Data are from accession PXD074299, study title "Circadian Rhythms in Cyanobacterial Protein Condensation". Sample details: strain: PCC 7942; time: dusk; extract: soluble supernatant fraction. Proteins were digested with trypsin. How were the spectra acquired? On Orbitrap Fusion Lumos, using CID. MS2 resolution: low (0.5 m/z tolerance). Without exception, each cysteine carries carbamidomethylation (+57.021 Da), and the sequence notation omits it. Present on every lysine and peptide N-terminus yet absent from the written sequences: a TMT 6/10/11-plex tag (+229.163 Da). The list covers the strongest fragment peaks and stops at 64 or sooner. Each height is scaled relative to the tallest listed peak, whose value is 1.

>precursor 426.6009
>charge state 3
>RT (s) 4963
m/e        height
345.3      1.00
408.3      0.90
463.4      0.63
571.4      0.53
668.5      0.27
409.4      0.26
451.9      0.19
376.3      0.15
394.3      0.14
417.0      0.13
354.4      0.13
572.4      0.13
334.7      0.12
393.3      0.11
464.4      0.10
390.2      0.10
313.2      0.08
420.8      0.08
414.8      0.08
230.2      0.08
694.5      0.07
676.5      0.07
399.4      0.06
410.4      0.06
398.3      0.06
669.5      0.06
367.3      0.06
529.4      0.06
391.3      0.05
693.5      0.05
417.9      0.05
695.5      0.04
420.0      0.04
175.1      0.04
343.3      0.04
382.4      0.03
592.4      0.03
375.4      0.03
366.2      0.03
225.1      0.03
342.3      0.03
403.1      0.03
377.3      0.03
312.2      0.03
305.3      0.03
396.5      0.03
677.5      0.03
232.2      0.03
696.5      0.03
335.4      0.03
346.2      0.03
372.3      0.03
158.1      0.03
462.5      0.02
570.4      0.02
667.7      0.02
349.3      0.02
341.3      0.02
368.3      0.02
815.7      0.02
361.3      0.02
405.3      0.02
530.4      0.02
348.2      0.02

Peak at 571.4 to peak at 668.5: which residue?
Here the gap is 97.1, a match for proline (P) with its residue mass of 97.1.

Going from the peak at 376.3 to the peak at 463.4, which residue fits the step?
With a residue mass of 87.0, serine (S) matches the gap of 87.1.

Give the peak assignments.
345.3 y4-H2O++
408.3 b5++
463.4 y2
571.4 b3
668.5 b4
451.9 b6++
376.3 y1
354.4 y4++
572.4 b3 M+1
334.7 b4++
464.4 y2 M+1
669.5 b4 M+1
343.3 b1
592.4 y3-H2O
377.3 y1 M+1

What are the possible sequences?
LLDPFSK [0.95]

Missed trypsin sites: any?
It has none.